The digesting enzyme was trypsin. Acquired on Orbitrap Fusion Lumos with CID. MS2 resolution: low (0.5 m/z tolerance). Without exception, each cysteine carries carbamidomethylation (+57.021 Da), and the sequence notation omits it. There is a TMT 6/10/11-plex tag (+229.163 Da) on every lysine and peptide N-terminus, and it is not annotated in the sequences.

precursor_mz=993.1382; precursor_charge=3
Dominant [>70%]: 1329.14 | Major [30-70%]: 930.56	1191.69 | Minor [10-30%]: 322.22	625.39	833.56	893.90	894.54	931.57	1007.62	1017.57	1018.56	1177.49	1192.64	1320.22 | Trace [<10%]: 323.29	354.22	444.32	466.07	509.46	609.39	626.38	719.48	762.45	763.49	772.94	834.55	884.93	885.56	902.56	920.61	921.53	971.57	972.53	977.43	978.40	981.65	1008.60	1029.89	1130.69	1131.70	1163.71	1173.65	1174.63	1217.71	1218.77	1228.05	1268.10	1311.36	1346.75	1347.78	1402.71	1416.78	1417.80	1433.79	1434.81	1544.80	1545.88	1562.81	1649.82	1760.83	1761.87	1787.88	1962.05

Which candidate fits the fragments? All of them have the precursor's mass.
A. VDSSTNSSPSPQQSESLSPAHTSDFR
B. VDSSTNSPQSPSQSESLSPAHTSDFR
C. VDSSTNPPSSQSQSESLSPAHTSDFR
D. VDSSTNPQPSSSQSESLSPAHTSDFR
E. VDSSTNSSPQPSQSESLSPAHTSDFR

Which one? A, VDSSTNSSPSPQQSESLSPAHTSDFR. For the b and y ions, the match counts are 25 for A, 22 for B, 20 for C, 20 for D and 23 for E.

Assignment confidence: high
Fragment assignments:
m/z 322.22: y2
m/z 444.32: b2
m/z 466.07: y8++
m/z 509.46: y9++
m/z 609.39: y11++
m/z 625.39: y5
m/z 626.38: y5 isotope
m/z 719.48: b5
m/z 762.45: y6
m/z 763.49: y6 isotope
m/z 833.56: b6 or y7
m/z 893.90: y16++
m/z 902.56: b7-H2O
m/z 920.61: b7
m/z 921.53: b7 isotope
m/z 930.56: y8
m/z 931.57: y8 isotope
m/z 1007.62: b8
m/z 1008.60: b8 isotope
m/z 1017.57: y9
m/z 1018.56: y9 isotope
m/z 1029.89: y19++
m/z 1130.69: y10
m/z 1131.70: y10 isotope
m/z 1163.71: a10
m/z 1173.65: b10-H2O
m/z 1177.49: b21++
m/z 1191.69: b10
m/z 1192.64: b10 isotope
m/z 1217.71: y11
m/z 1218.77: y11 isotope
m/z 1346.75: y12
m/z 1347.78: y12 isotope
m/z 1416.78: b12
m/z 1417.80: b12 isotope
m/z 1433.79: y13
m/z 1434.81: y13 isotope
m/z 1760.83: b15
m/z 1761.87: b15 isotope